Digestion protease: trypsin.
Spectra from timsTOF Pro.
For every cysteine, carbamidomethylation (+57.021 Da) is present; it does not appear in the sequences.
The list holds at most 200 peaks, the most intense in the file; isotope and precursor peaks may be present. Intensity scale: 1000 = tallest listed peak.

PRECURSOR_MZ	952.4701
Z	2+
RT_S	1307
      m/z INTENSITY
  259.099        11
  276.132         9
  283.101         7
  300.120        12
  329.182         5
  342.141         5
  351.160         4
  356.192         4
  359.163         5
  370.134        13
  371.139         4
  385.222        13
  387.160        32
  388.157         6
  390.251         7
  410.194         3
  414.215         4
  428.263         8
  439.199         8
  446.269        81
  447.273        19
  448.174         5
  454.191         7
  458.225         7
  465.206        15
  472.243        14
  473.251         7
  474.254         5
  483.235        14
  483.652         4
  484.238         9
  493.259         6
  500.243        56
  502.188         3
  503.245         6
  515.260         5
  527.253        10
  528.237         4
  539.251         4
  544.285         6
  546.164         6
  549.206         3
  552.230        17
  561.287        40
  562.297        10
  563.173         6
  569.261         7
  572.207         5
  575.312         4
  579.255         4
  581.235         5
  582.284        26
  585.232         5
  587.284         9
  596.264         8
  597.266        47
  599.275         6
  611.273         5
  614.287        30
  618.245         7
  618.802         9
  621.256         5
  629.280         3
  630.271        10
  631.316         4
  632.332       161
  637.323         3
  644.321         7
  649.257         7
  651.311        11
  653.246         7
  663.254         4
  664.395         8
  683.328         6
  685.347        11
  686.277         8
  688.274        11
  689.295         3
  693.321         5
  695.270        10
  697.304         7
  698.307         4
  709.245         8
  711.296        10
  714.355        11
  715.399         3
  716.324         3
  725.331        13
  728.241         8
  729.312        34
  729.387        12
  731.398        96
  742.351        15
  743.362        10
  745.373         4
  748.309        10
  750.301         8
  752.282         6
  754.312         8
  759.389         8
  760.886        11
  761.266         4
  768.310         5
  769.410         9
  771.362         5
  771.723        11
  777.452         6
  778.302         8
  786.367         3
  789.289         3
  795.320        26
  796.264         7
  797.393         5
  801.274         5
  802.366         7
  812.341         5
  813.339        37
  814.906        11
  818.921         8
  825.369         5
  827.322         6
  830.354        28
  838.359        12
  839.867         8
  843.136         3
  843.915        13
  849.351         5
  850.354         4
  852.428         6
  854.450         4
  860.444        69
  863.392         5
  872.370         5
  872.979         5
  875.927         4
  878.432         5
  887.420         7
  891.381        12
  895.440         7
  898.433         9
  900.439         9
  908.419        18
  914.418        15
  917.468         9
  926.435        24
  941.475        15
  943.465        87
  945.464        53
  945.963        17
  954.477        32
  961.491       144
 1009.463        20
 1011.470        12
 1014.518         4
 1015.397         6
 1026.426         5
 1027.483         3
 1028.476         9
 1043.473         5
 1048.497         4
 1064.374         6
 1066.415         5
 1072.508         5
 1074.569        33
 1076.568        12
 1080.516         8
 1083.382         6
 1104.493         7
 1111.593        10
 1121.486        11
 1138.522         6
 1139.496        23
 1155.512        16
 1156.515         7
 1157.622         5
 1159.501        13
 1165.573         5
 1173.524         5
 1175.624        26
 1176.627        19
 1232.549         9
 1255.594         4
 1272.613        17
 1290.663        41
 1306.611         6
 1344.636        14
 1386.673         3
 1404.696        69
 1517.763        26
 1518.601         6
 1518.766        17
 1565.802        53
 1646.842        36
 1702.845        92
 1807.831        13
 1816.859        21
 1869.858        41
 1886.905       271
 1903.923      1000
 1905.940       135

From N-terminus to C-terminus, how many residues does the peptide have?
Number of residues: 18.

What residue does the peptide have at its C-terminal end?
Arginine (R)

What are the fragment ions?
y4 = 446.269; y5 +D = 561.287; y6 +A = 632.332; y7 +V = 731.398; y8 +E = 860.444; y9 +T = 961.491; y10 +L = 1074.569; y11 +T = 1175.624; y12 +D = 1290.663; y13 +N = 1404.696; y14 +L = 1517.763; y14(2+) = 759.389; y16 +GQ = 1702.845; y17 +N = 1816.859; b3 +SNG = 259.099; b4 +Q = 387.160; b5 +L = 500.243; b6 +N = 614.287; b7 +D = 729.312; b8 +T = 830.354; b11 +LTE = 1173.524; b12 +V = 1272.613; y4-H2O = 428.263; y9-H2O(2+) = 472.243; y11-H2O = 1157.622; y12-NH3(2+) = 637.323; y13-H2O = 1386.673; y15-NH3(2+) = 814.906; y17-NH3(2+) = 900.439; b4-NH3 = 370.134; b6-H2O = 596.264; b6-NH3 = 597.266; b7-H2O = 711.296; b8-H2O = 812.341; b8-NH3 = 813.339; b9-NH3 = 926.435; b10-NH3 = 1027.483; b11-H2O = 1155.512; b12-NH3 = 1255.594; a4 = 359.163; a8 = 802.366; p-H2O(2+) = 943.465; p = 1903.923; int QLN = 356.192; b4-NH3 M+1 = 371.139; y4 M+1 = 447.273; b11-H2O M+1 = 1156.515; y11 M+1 = 1176.627; y14 M+1 = 1518.766

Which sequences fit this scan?
SNGQLNDTLTEVADGTLR (prob. 99%)

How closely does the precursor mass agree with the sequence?
The expected m/z is 952.4714, making the error -1.4 ppm.